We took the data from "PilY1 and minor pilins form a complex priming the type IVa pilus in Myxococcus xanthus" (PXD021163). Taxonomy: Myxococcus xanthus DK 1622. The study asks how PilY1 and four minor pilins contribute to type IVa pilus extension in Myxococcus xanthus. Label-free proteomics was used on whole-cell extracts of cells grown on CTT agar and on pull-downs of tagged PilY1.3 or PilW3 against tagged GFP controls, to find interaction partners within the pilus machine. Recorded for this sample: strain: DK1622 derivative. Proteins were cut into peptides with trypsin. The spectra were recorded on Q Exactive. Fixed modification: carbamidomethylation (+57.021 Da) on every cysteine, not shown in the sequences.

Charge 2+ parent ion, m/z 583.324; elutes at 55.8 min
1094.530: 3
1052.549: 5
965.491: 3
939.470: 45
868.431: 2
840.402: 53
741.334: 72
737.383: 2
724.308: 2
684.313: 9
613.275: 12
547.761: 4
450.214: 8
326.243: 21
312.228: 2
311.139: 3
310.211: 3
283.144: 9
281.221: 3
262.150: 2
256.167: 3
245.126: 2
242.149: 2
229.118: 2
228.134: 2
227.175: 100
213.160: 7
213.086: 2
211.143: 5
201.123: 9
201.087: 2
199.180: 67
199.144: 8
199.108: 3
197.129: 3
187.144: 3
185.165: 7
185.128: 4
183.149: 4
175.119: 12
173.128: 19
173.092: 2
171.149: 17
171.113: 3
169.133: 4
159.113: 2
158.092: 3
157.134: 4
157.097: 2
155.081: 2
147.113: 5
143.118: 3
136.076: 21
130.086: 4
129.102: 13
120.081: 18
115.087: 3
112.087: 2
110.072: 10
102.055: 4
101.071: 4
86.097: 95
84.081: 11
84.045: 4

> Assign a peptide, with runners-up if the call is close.
- ILVVGAYGMSR (firm)

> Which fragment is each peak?
imm L/I: 86.097
imm R-NH3: 112.087
int VG-CO: 129.102
imm Y: 136.076
int VG: 157.097
y1-NH3: 158.092
int VV-CO: 171.149
y1: 175.119
int LV-CO: 185.165
int VV: 199.144
a2: 199.180
int LV: 213.160
b2: 227.175
int VGA: 228.134
y2-NH3: 245.126
int VVG: 256.167
y2: 262.150
int LVV: 312.228
b3: 326.243
y4: 450.214
y5: 613.275
y6: 684.313
y7-NH3: 724.308
y7: 741.334
y8: 840.402
y9: 939.470
y10: 1052.549

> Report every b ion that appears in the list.
b2 and b3.

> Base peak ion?
The peak at m/z 227.175 comes from b2, that is, the first 2 residues (IL), charge 1+.

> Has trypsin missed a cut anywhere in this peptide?
No site was missed.